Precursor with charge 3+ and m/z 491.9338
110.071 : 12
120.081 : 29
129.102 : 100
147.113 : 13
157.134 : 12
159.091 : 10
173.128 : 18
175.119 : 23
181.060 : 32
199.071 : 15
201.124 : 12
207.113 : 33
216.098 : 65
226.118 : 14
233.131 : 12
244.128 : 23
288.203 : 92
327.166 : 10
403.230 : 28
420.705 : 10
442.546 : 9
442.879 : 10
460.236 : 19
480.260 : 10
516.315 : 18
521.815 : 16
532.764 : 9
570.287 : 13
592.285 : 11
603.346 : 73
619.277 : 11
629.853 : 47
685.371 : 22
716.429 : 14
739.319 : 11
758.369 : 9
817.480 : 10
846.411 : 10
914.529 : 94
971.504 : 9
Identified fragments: y1 (175.119); y2 (288.203); y3 (403.230); y4 (516.315); y5 (603.346); y6 (716.429); y7 (817.480); y8 (914.529); y9^2 (521.815); y11^2 (629.853); b2 (216.098); b7 (758.369); y12-NH3^2 (685.371); b2-NH3 (199.071); int LS-CO (173.128); int LS (201.124); int DK (244.128)
Rank 1: SQTDKPTLSLDLR
Assignment confidence: 99%
Modified residues: none
Molecular formula: C62H108N18O23
Theoretical neutral mass: 1472.7835 Da
Precursor mass error: -2.6 ppm
Share of listed intensity explained: 59%

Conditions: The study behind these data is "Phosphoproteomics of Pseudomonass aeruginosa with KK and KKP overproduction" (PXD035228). Derived from Pseudomonas aeruginosa PAO1. The protein sample was treated with trypsin for digestion. These are HCD spectra acquired on Q Exactive HF.